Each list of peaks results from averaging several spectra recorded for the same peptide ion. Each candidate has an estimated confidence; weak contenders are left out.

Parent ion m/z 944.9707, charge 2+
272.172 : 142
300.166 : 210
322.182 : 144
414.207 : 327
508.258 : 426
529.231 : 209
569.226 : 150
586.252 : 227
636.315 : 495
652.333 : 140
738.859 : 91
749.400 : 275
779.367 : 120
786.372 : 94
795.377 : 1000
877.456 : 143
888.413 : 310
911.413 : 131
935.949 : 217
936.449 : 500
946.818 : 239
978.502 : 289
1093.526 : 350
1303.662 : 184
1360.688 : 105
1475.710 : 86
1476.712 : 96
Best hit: IWNN[Deamidated]GPLDTQIQWFR
Reliability: almost certain
Alternative assignments: none close
Elemental formula: C88H125N23O24; Order not shown by the fragments: P6-L7, F14-R15
Annotation: y13++ at 795.377, precursor-NH3++ at 936.449, y4 at 636.315, y3 at 508.258, y8 at 1093.526, b3 at 414.207, y14++ at 888.413, y7 at 978.502, y5 at 749.400, b5 at 586.252, precursor-H2O++ at 935.949, b2 at 300.166, b4 at 529.231, y10 at 1303.662, b5-NH3 at 569.226, y2 at 322.182, y6 at 877.456, a2 at 272.172, y10++ at 652.333, b8 at 911.413, b7-NH3 at 779.367, y11 at 1360.688, y12 isotope at 1476.712, y13-H2O++ at 786.372, y12 at 1475.710

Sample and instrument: Sample source (organism): Zea mays. The peptide ions were fragmented by CID.